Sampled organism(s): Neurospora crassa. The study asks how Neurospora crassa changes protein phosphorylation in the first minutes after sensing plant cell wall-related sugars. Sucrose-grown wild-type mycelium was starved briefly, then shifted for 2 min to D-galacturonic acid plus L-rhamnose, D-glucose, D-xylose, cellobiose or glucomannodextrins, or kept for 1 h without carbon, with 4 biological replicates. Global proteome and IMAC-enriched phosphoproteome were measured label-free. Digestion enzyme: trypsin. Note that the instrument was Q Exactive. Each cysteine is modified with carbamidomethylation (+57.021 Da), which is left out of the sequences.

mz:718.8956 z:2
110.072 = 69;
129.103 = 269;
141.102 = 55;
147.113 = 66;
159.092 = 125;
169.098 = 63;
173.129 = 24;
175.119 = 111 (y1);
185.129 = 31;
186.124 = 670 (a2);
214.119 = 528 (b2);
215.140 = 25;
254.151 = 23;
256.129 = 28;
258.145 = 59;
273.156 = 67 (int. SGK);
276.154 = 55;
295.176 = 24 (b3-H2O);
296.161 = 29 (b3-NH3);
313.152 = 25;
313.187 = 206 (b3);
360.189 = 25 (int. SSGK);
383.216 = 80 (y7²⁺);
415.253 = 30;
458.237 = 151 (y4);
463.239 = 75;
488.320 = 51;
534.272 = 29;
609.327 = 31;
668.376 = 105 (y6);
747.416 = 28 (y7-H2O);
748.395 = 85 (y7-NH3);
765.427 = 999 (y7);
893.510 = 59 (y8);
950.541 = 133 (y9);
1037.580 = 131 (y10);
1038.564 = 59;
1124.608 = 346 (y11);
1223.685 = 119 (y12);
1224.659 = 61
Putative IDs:
1. NVVSSGKPPLPGER [high]
Modified residues: none; Precursor mass error: -1.2 ppm; Share of listed intensity explained: 76%; Cleavages seen: 9 of 13; Taxon: Neurospora crassa; Residues the ladder does not order: N1-V2, P9-L10, P11-E13